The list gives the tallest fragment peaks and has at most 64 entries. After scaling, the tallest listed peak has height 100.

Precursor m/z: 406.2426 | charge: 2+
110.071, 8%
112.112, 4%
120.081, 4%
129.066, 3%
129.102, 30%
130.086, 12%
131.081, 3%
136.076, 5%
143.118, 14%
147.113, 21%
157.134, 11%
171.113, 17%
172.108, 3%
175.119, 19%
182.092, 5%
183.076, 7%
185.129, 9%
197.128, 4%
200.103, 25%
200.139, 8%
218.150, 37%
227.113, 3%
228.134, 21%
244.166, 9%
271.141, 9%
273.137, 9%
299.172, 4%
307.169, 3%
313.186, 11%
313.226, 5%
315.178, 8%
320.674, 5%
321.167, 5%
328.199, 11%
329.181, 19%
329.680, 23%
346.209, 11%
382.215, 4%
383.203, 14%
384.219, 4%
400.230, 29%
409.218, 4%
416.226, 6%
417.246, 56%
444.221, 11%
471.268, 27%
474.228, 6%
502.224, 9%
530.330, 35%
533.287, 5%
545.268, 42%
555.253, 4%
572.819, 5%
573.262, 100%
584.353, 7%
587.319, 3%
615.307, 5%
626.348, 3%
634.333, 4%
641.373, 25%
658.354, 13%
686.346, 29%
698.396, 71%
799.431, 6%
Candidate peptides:
  LGGLAPQR, 99%
Modifications: none
Chemical formula: C35H62N12O10
Calculated monoisotopic mass: 810.4712 Da
Protein: Tensin-4 (TNS4, Q8IZW8)
Neutral mass: 810.471 Da
Order not fixed by the main ion series: P6-Q7
Peak identities:
ion	m/z
y7	698.396
y3	400.230
y4	471.268
y6	641.373
b3	228.134
y1	175.119
b2	171.113
a2	143.118
y3-NH3	383.203
a3	200.139
y5	584.353
int GGLA	299.172

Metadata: Species sampled: Homo sapiens. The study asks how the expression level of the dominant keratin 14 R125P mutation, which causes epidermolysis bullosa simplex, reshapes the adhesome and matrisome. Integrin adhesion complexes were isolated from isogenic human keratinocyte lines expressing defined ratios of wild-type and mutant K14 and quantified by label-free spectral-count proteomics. Sample details: material: integrin adhesion complexes from keratinocytes; time: 72 h culture; extract: DTBP-crosslinked integrin adhesion complex isolation, in-gel trypsin digestion. Digestion was done with trypsin. MS instrument: Q Exactive HF.